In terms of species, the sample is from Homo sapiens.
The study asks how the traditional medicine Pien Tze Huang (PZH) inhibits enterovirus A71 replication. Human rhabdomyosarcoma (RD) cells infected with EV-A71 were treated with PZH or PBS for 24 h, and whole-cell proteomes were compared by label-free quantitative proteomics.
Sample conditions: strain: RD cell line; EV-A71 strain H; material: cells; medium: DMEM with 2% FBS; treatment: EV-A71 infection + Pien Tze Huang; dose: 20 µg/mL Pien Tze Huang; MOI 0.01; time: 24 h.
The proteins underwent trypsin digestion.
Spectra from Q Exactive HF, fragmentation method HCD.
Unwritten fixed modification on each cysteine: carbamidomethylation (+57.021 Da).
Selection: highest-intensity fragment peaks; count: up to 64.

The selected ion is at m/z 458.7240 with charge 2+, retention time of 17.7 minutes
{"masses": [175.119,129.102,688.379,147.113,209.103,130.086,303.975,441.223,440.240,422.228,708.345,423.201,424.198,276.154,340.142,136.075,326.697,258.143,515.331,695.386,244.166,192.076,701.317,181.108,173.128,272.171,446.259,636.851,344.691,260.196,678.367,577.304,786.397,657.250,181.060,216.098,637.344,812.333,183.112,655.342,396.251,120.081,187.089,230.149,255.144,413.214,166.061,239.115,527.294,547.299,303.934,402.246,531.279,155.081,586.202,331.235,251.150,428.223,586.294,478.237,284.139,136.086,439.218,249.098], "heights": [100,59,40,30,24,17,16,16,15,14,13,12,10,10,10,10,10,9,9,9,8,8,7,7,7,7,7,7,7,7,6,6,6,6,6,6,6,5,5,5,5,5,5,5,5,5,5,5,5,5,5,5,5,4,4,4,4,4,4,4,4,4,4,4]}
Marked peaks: 147.113 is y1 | 260.196 is y2 | 331.235 is y3 | 446.259 is y4 | 577.304 is y5 | 708.345 is y6 | 423.201 is y7(2+) | 209.103 is b2 | 340.142 is b3 | 586.202 is b5 | 657.250 is b6 | 129.102 is y1-H2O | 130.086 is y1-NH3 | 181.108 is a2
Candidate: AHMMN(+0.98)AIK (99%)
Modified residues: deamidation on N5
Elemental formula: C38H65N11O11S2
Error: +3.1 ppm
Share of listed intensity explained: 31%
From protein: Probable rRNA-processing protein EBP2 (EBNA1BP2, Q99848)
Position in protein: 193-200
Protein's organism: Homo sapiens
Residues the ladder does not order: none